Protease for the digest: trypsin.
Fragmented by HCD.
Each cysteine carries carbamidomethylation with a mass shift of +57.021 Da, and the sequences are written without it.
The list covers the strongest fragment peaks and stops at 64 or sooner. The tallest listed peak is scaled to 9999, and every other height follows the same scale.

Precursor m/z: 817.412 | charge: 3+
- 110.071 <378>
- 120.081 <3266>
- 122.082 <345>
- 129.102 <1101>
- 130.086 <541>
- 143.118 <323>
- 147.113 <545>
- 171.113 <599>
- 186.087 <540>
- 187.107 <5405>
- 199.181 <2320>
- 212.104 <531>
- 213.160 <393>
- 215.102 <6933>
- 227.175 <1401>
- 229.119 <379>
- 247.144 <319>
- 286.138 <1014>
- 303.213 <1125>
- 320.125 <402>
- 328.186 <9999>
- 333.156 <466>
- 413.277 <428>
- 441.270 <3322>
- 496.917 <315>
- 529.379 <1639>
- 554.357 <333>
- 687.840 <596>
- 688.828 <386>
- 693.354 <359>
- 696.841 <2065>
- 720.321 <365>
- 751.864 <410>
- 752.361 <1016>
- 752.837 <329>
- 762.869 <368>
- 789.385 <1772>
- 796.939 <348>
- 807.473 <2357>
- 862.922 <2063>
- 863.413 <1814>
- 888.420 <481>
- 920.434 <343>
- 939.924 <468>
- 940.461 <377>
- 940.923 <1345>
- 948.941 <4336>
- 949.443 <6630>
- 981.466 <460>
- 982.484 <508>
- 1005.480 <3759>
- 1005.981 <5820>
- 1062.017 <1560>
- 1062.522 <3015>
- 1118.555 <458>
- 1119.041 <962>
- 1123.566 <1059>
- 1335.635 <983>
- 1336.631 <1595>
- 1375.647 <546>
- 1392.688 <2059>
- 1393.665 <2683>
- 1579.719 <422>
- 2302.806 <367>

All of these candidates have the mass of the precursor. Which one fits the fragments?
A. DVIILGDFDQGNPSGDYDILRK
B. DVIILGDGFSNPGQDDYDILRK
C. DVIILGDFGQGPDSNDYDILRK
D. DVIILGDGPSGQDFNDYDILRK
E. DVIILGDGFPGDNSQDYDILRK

C, i.e. DVIILGDFGQGPDSNDYDILRK. Matched b and y fragment ions: 15 for A, 14 for B, 19 for C, 14 for D and 14 for E.

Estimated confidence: 99%
Marked peaks:
b(3)+ 328.19
b(2)+ 215.10
y(17)++ isotope 949.44
y(18)++ isotope 1005.98
a(2)+ 187.11
y(17)++ 948.94
y(18)++ 1005.48
b(4)+ 441.27
imm. F 120.08
y(19)++ isotope 1062.52
y(6)+ 807.47
int. II-CO 199.18
y(12)++ 696.84
y(15)++ 862.92
y(12)+ 1392.69
y(14)++ 789.39
y(4)+ 529.38
y(11)+ isotope 1336.63
y(19)++ 1062.02
int. II 227.18
y(2)+ 303.21
y(1)-H2O+ 129.10
y(9)+ 1123.57
y(13)-NH3++ 752.36
int. LGD 286.14
y(11)+ 1335.64
int. LG 171.11
y(12)-H2O++ 687.84
y(12)-NH3+ 1375.65
y(1)+ 147.11
y(1)-NH3+ 130.09
int. GQ 186.09
y(17)-H2O++ 939.92
int. FGQ 333.16
y(20)++ 1118.56
a(4)+ 413.28
y(13)-H2O++ 751.86
int. GDF 320.13
int. VI 213.16
int. DI 229.12
y(16)++ 920.43
b(5)+ 554.36
int. LG-CO 143.12